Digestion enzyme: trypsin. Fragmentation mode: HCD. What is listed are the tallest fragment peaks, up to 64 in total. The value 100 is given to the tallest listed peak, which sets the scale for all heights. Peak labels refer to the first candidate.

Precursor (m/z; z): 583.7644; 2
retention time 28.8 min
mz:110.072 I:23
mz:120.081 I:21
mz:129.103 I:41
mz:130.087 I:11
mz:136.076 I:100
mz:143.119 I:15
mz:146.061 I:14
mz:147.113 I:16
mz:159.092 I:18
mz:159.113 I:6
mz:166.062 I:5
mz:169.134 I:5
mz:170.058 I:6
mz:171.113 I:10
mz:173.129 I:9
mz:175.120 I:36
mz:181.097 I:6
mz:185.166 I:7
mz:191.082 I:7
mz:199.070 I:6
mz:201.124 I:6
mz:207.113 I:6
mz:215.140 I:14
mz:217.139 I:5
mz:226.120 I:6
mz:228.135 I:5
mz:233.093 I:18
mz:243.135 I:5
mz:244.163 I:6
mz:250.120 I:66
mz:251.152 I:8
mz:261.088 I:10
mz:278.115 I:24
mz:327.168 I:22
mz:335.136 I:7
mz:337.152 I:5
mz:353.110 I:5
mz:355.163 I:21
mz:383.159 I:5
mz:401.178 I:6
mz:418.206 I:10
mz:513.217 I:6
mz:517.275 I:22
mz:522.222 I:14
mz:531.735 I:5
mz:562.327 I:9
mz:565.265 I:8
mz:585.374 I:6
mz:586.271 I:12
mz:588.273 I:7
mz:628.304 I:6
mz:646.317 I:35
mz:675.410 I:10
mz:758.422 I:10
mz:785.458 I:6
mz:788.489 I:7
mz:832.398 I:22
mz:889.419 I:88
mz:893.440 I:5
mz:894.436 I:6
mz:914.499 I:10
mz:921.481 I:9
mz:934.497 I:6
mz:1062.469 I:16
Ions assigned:
| m/z | ion |
|---|---|
| 136.08 | imm(Y) |
| 159.09 | imm(W) |
| 175.12 | y1 |
| 250.12 | a2 |
| 261.09 | b2-NH3 |
| 278.12 | b2 |
| 335.14 | b3 |
| 401.18 | y3-NH3 |
| 418.21 | y3 |
| 517.28 | y4 |
| 628.30 | y5-H2O |
| 646.32 | y5 |
| 832.40 | y6 |
| 889.42 | y7 |
Rank 1: NYGWEVNER, near certain
Chemical formula: C51H71N15O17
Precursor mass error: -0.8 ppm
Intensity explained: 48%
Bond coverage: 6 of 8
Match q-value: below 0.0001
Residues whose order the peaks leave open: N1-Y2, N7-E8